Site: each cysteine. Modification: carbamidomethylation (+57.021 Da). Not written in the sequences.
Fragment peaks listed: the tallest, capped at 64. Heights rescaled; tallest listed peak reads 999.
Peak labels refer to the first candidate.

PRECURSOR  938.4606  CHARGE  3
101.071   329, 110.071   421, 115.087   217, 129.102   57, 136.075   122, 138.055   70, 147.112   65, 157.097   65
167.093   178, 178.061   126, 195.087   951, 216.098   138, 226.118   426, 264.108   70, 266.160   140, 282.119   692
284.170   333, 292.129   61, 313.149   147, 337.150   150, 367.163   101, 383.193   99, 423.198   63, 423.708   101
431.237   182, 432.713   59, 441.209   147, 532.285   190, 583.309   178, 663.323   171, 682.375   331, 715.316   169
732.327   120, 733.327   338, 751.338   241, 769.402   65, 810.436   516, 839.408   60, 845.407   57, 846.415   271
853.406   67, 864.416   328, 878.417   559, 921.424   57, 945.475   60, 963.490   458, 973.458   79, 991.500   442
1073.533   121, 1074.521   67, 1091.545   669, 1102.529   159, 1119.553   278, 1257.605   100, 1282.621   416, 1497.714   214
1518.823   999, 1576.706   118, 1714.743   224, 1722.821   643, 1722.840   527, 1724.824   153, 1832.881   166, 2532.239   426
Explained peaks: y1 = 147.112; y2 = 284.170; y3 = 431.237; y4 = 532.285; y5 = 663.323; y7 = 878.417; y8 = 991.500; y9 = 1119.553; y10 = 1282.621; y12 = 1497.714; y14 = 1722.821; y22 = 2532.239; b2 = 195.087; b3 = 282.119; b8 = 751.338; b9 = 864.416; b9++ = 432.713; b10 = 963.490; b11 = 1091.545; y1-H2O = 129.102; y2-H2O = 266.160; y9-NH3 = 1102.529; y14-NH3++ = 853.406; y15-H2O = 1832.881; b3-H2O = 264.108; b8-H2O = 733.327; b8-H2O++ = 367.163; b9-H2O = 846.415; b9-H2O++ = 423.708; b10-H2O = 945.475; b11-H2O = 1073.533; b11-NH3 = 1074.521; a2 = 167.093; internal-QS = 216.098; internal-QP = 226.118; internal-QY = 292.129; internal-PQS = 313.149; internal-SPPT = 383.193; internal-QPQS = 441.209; internal-PPTSSL = 583.309; internal-PQSQYQ = 732.327; immonium Q = 101.071; immonium H = 110.071; immonium Y = 136.075
Matches:
  GHSPPTSSLVQPQSQYQLSQMTFHK [very strong, 99%]
PTMs: none
Molecular formula: C123H189N35O39S
Protein match: Tyrosine-protein kinase JAK3 (JAK3, P52333)
Protein's organism: Homo sapiens
Measured neutral mass: 2812.360 Da
Order not shown by the fragments: G1-H2, P4-S8, P12-Q13, S14-Q15, S19-Q20

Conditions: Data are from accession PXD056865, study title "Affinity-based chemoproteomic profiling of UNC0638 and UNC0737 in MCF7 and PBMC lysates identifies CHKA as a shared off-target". The biological material was derived from Homo sapiens. Sample conditions: strain: peripheral blood mononuclear cells; material: whole cell lysate; extract: affinity pull-down on immobilised UNC0965 (biotinylated UNC0638). The digesting enzyme was trypsin. The spectra were recorded on Q Exactive. The software merged each recognised isotope cluster into one peak at charge 1.